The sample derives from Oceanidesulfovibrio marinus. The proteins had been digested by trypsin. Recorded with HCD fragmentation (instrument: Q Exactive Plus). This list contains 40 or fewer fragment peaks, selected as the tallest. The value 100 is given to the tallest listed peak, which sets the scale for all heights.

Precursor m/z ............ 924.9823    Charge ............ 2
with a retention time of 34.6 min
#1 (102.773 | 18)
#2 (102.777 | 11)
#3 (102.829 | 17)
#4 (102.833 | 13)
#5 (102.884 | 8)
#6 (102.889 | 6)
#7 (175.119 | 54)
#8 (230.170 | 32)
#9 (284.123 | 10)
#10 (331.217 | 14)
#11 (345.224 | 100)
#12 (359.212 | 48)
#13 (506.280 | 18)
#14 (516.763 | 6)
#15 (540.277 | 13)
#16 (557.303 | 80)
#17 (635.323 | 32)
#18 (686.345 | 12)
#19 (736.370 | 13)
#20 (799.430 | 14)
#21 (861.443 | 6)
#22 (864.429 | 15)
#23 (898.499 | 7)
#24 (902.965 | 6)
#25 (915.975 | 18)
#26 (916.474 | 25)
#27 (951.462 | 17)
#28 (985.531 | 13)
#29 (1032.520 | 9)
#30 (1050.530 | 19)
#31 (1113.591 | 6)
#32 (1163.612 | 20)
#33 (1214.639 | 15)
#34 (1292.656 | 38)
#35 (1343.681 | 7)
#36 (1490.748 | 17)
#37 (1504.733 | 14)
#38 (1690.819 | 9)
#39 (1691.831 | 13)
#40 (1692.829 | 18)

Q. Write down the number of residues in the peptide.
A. The peptide is 14 residues long.

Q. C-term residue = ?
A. The residue is arginine (R).

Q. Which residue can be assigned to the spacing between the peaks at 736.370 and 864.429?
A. A residue mass of 128.059, that of glutamine (Q), matches the observed gap of 128.059.

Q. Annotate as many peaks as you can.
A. 175.119 (y1); 345.224 (y3); 557.303 (y5); 686.345 (y6); 799.430 (y7); 898.499 (y8); 985.531 (y9); 1113.591 (y10); 1214.639 (y11); 1343.681 (y12); 1490.748 (y13); 359.212 (b1); 506.280 (b2); 635.323 (b3); 736.370 (b4); 864.429 (b5); 951.462 (b6); 1050.530 (b7); 1163.612 (b8); 1292.656 (b9); 1504.733 (b11); 540.277 (y5-NH3); 1032.520 (b7-H2O); 331.217 (a1); 915.975 (precursor-H2O 2+); 916.474 (precursor-NH3 2+); 284.123 (PDA internal); 230.170 (whole tag)

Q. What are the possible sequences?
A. [TMT6plex]-EFETQSVIEPDAVR
Estimated confidence: 99%

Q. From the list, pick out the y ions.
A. y1, y3, y5, y6, y7, y8, y9, y10, y11, y12 and y13.